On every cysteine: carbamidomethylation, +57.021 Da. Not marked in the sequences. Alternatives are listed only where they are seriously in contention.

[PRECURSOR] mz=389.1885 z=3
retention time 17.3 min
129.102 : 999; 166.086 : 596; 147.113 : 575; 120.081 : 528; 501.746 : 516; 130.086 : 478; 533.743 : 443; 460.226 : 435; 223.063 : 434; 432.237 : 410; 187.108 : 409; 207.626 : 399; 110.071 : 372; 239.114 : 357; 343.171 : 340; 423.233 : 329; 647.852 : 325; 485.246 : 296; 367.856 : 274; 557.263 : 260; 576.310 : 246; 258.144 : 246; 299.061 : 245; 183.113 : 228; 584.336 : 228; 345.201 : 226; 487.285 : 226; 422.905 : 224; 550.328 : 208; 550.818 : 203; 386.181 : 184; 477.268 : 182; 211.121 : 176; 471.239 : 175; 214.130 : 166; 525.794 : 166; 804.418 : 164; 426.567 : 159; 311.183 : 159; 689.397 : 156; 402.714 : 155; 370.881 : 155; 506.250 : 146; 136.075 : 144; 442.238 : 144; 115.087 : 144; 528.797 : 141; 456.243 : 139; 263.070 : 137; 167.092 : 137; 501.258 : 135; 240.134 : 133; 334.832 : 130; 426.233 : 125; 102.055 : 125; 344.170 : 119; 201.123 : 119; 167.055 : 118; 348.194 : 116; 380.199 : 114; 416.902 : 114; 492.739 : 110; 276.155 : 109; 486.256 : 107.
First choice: VM(ox)DDLDRASK, probability 0.99
Modifications: oxidation on M2
Calculated monoisotopic mass: 1164.5445 Da
Mass error: -0.7 ppm
Backbone bonds with an ion: 6 of 9
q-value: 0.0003
Organism: Homo sapiens
Observed mass: 1164.544 Da
Order not shown by the fragments: D6-S9
Fragment annotation:
129.102 : 999 y1-H2O; 166.086 : 596 n/a; 147.113 : 575 y1; 120.081 : 528 n/a; 501.746 : 516 y9-CH4SO++; 130.086 : 478 y1-NH3; 533.743 : 443 y9++; 460.226 : 435 y8++; 223.063 : 434 n/a; 432.237 : 410 n/a; 187.108 : 409 n/a; 207.626 : 399 n/a; 110.071 : 372 n/a; 239.114 : 357 n/a; 343.171 : 340 n/a; 423.233 : 329 n/a; 647.852 : 325 n/a; 485.246 : 296 n/a; 367.856 : 274 precursor-CH4SO+++; 557.263 : 260 n/a; 576.310 : 246 y5; 258.144 : 246 n/a; 299.061 : 245 n/a; 183.113 : 228 b2-CH4SO; 584.336 : 228 n/a; 345.201 : 226 y6++; 487.285 : 226 n/a; 422.905 : 224 n/a; 550.328 : 208 n/a; 550.818 : 203 n/a; 386.181 : 184 n/a; 477.268 : 182 n/a; 211.121 : 176 n/a; 471.239 : 175 n/a; 214.130 : 166 n/a; 525.794 : 166 n/a; 804.418 : 164 y7; 426.567 : 159 n/a; 311.183 : 159 n/a; 689.397 : 156 y6; 402.714 : 155 y7++; 370.881 : 155 n/a; 506.250 : 146 n/a; 136.075 : 144 n/a; 442.238 : 144 n/a; 115.087 : 144 n/a; 528.797 : 141 n/a; 456.243 : 139 n/a; 263.070 : 137 n/a; 167.092 : 137 n/a; 501.258 : 135 n/a; 240.134 : 133 n/a; 334.832 : 130 n/a; 426.233 : 125 n/a; 102.055 : 125 n/a; 344.170 : 119 n/a; 201.123 : 119 n/a; 167.055 : 118 n/a; 348.194 : 116 n/a; 380.199 : 114 n/a; 416.902 : 114 n/a; 492.739 : 110 n/a; 276.155 : 109 n/a; 486.256 : 107 n/a.

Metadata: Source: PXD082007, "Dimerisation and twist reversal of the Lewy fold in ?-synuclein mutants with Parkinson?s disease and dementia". In terms of species, the sample is from Homo sapiens. The sample: material: brain; extract: sarkosyl-insoluble fraction; method: label-free LC-MS/MS, Q Exactive Plus. The proteins underwent trypsin digestion. The technique used to fragment the peptides was HCD.